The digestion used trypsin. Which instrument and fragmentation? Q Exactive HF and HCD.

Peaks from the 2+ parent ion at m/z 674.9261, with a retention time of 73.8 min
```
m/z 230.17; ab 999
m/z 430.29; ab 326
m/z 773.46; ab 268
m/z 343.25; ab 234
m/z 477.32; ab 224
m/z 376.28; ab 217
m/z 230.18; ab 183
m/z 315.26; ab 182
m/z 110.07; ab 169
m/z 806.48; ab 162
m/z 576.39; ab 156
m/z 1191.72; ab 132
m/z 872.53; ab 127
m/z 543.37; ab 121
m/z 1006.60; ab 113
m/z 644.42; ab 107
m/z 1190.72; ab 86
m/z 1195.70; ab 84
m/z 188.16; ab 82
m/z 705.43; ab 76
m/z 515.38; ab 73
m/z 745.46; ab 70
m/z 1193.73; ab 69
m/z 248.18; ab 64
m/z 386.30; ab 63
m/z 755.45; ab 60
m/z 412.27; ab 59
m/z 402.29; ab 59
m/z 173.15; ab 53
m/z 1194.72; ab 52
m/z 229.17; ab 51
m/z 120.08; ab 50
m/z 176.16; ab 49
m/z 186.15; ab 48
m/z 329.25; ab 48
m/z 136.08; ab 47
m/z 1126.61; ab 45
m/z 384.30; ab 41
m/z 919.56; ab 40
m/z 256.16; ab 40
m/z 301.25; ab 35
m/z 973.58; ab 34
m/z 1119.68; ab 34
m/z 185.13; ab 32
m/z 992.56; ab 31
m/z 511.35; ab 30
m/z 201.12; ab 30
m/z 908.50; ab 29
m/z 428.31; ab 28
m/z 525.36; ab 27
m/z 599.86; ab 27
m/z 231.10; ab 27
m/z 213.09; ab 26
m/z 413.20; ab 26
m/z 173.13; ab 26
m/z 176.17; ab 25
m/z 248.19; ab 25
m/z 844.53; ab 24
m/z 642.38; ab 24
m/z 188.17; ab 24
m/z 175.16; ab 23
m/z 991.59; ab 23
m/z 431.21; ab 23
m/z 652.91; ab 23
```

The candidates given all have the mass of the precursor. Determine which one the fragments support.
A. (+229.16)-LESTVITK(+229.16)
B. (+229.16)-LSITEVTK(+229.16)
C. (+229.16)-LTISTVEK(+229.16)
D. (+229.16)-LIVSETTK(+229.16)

(+229.16)-LSITEVTK(+229.16), listed as B. In terms of matched b and y ions, the counts are 6 for A, 14 for B, 8 for C and 6 for D.

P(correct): 0.99
Assignments: {"int. SI-28": 173.13, "int. SI": 201.12, "int. TE-18": 213.09, "whole tag": 230.17, "int. TE": 231.10, "a1": 315.26, "b1": 343.25, "y1": 376.28, "a2": 402.29, "b2-18": 412.27, "b2": 430.29, "int. SITE": 431.21, "y2": 477.32, "a3": 515.38, "b3-18": 525.36, "b3": 543.37, "y3": 576.39, "b4": 644.42, "y4": 705.43, "a5": 745.46, "b5-18": 755.45, "b5": 773.46, "y5": 806.48, "a6": 844.53, "b6": 872.53, "y6": 919.56, "b7": 973.58, "y7": 1006.60}